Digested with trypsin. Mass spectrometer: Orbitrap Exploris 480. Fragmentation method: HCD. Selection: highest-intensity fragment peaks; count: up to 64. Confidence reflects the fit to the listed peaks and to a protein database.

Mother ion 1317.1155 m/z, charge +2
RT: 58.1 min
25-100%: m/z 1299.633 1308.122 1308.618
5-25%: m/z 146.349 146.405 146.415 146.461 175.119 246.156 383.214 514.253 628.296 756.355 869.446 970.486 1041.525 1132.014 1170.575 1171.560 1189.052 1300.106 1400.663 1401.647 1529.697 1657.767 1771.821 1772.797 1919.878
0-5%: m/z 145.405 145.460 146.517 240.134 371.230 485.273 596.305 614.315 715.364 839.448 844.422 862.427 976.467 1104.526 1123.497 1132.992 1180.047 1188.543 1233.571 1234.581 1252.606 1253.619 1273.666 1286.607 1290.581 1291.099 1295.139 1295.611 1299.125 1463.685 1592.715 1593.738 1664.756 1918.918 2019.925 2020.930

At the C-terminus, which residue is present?
Arginine, symbol R.

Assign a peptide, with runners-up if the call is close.
  EKLNETFNQETEEATLQNMHAR: 99%

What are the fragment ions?
y1 175.119
y2 246.156
y3 383.214
y4 514.253
y5 628.296
y6 756.355
y7 869.446
y8 970.486
y9 1041.525
y10 1170.575
y11 1299.633
y12 1400.663
y13 1529.697
y14 1657.767
y15 1771.821
y17 2019.925
y19++ 1132.014
y20++ 1188.543
y21++ 1252.606
b3 371.230
b4 485.273
b5 614.315
b6 715.364
b7 862.427
b8 976.467
b9 1104.526
b10 1233.571
b12 1463.685
b13 1592.715
y19-NH3++ 1123.497
y20-NH3++ 1180.047
b2-H2O 240.134
b5-H2O 596.305
b7-H2O 844.422
precursor-H2O++ 1308.122
precursor-NH3++ 1308.618
y20++ iso1 1189.052
b10 iso1 1234.581
y17 iso1 2020.930

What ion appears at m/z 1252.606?
m/z 1252.606 is assigned as y21++, that is, the last 21 residues (KLNETFNQETEEATLQNMHAR), charge 2+.